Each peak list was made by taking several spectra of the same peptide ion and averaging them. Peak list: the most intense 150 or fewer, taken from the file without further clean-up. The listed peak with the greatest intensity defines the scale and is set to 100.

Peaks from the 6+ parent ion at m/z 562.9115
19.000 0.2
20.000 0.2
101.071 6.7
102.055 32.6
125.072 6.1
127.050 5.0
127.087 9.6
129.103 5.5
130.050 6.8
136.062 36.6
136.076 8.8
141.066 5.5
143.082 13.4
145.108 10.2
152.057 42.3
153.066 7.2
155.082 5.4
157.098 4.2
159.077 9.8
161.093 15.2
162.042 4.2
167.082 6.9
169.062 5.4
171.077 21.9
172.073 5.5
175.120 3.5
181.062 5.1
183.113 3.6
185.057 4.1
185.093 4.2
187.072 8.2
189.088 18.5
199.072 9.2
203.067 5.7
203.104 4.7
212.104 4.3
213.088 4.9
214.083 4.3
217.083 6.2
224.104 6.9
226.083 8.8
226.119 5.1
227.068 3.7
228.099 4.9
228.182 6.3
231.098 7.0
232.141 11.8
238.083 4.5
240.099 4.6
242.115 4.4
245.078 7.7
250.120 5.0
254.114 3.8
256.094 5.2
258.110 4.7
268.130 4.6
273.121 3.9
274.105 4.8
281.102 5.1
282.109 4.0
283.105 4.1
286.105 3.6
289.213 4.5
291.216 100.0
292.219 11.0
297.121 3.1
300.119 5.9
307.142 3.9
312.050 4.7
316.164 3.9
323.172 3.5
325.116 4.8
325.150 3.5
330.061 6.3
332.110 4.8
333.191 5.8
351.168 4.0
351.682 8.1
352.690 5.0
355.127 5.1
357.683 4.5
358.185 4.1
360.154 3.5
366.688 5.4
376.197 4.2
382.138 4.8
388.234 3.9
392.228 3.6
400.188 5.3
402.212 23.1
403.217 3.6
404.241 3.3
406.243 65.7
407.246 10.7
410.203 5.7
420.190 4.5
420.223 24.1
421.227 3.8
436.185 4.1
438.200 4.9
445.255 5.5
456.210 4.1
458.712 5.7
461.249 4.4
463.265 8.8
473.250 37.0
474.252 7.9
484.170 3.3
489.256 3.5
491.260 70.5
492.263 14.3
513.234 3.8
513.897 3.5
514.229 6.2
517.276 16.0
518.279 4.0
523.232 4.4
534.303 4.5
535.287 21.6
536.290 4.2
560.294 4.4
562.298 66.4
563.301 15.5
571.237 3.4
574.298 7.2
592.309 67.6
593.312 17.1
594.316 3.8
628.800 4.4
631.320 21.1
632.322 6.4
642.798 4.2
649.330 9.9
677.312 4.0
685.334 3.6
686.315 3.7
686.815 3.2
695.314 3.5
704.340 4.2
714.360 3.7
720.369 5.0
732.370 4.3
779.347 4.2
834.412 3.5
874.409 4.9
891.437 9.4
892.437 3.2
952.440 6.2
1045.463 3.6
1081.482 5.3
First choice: [+144.1021]-STSAASTSDEIS[+79.9663]GSEGPSTESTSTGNQGEDK[+144.1021] [0.20]; alternatively [+144.1021]-STSAASTSDEISGS[+79.9663]EGPSTESTSTGNQGEDK[+144.1021] [0.15]; alternatively [+144.1021]-STSAASTSDEISGSEGPS[+79.9663]TESTSTGNQGEDK[+144.1021] [0.10]; alternatively [+144.1021]-STSAASTSDEISGSEGPSTES[+79.9663]TSTGNQGEDK[+144.1021] [0.10]
These differ only in where the modification sits.
Peak labels (first sequence):
y1+ +K[+144.1021] 291.216
y2+ +D 406.243
y3+ +E 535.287
y4+ +G 592.309
y5+ +Q 720.369
y6+ +N 834.412
y7+ +G 891.437
b1+ +[+144.1021]-S 232.141
b2+ +T 333.191
b3+ +S 420.223
b4+ +A 491.260
b6+ +AS 649.330
b9+ +TSD 952.440
b10+ +E 1081.482
y2-H2O+ 388.234
y3-H2O+ 517.276
y4-H2O+ 574.298
y5-H2O++ 351.682
y7-NH3+ 874.409
b3-H2O+ 402.212
b4-H2O+ 473.250
b6-H2O+ 631.320
b7-H2O+ 732.370
a3+ 392.228
a4+ 463.265
int(GP-CO) 127.087
int(SA-H2O) 141.066
int(AA) 143.082
int(GP) 155.082
int(PS-CO) 157.098
int(SA) 159.077
int(TS-CO) 161.093
int(PS-H2O) 167.082
int(EG-H2O) 169.062
int(TS-H2O) 171.077
int(GN) 172.073
int(SD-H2O) 185.057
int(PS) 185.093
int(EG) 187.072
int(TS) 189.088
int(SE-H2O) 199.072
int(SD) 203.067
int(TE-CO) 203.104
int(TE-H2O) 213.088
int(SE) 217.083
int(GPS-H2O) 224.104
int(DE-H2O) 227.068
int(TE) 231.098
int(GPS) 242.115
int(DE) 245.078
int(GSE-H2O) 256.094
int(TGN) 273.121
int(GSE) 274.105
int(SDE) 332.110
int(STGN) 360.154
Q immonium 101.071
E immonium 102.055
cleaved tag 145.108
y1+ isotope 292.219
b3-H2O+ isotope 403.217
y2+ isotope 407.246
b3+ isotope 421.227
b4-H2O+ isotope 474.252
b4+ isotope 492.263
y3-H2O+ isotope 518.279
y3+ isotope 536.290
y4+ isotope 593.312
y4+ 2nd isotope 594.316
b6-H2O+ isotope 632.322
y7+ isotope 892.437

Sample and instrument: Sampled organism(s): Plasmodium falciparum. Fragmentation | HCD.